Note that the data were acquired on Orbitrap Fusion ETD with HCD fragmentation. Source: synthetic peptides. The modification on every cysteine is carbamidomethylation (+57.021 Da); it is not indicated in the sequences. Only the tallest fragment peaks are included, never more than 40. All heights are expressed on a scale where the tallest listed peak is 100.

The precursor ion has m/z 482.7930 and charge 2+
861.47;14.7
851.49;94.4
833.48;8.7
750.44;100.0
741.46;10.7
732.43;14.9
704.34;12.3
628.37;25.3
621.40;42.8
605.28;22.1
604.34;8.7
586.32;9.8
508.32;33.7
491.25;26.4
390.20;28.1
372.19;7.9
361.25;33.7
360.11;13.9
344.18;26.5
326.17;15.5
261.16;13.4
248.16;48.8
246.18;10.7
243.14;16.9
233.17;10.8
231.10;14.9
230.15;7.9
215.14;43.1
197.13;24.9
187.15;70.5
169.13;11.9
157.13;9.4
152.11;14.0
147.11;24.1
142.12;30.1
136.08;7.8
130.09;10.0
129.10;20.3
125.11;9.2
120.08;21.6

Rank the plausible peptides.
LTELFITK, probability 99%

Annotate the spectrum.
120.08 immonium F
129.10 y1-H2O
130.09 y1-NH3
147.11 y1
187.15 a2
197.13 b2-H2O
215.14 b2
230.15 y2-H2O
231.10 int(TE)
233.17 int(LF-CO)
243.14 int(EL)
248.16 y2
261.16 int(LF)
326.17 b3-H2O
344.18 b3
361.25 y3
372.19 int(ELF-H2O)
390.20 int(ELF)
491.25 int(TELF)
508.32 y4
586.32 b5-H2O
604.34 b5
621.40 y5
732.43 y6-H2O
750.44 y6
833.48 y7-H2O
851.49 y7

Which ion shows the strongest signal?
At m/z 750.44: y6, corresponding to the last 6 residues (ELFITK), charge 1+.

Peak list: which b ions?
b2, b3 and b5.

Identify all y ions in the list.
y1, y2, y3, y4, y5, y6 and y7.